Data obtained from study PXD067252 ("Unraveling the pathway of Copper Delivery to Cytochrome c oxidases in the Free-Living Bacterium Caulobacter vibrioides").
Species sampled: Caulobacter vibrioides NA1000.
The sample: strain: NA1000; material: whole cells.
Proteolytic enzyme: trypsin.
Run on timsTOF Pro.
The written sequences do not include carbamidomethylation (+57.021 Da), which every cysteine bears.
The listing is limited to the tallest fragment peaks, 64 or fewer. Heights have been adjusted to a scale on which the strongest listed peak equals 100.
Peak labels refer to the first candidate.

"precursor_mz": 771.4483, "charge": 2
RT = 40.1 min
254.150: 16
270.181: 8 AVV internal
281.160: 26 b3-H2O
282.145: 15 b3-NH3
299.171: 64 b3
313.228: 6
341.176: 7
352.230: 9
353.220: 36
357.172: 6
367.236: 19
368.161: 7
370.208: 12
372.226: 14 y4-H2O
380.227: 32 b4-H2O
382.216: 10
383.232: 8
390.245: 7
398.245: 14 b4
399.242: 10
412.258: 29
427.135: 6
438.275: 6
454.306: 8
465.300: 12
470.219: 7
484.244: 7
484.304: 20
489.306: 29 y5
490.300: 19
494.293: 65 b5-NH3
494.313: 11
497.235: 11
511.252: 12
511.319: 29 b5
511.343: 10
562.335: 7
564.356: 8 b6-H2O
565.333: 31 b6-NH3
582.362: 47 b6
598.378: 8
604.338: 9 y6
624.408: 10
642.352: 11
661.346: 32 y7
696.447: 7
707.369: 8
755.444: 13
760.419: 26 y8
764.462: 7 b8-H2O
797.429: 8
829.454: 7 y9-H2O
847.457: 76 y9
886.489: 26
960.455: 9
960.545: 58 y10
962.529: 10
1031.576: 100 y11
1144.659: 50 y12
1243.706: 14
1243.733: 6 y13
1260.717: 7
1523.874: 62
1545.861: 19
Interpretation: QAVVLALSVGDVATAK, almost certain, 99%
Modifications: none | Share of listed intensity explained: 59% | Backbone bonds with an ion: 9 of 15 | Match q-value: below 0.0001 | Protein match: Tetratricopeptide repeat family protein (CCNA_01479, A0A0H3C7F9) | Location: 564-579 | Protein's organism: Caulobacter vibrioides | Precursor neutral mass: 1540.882 Da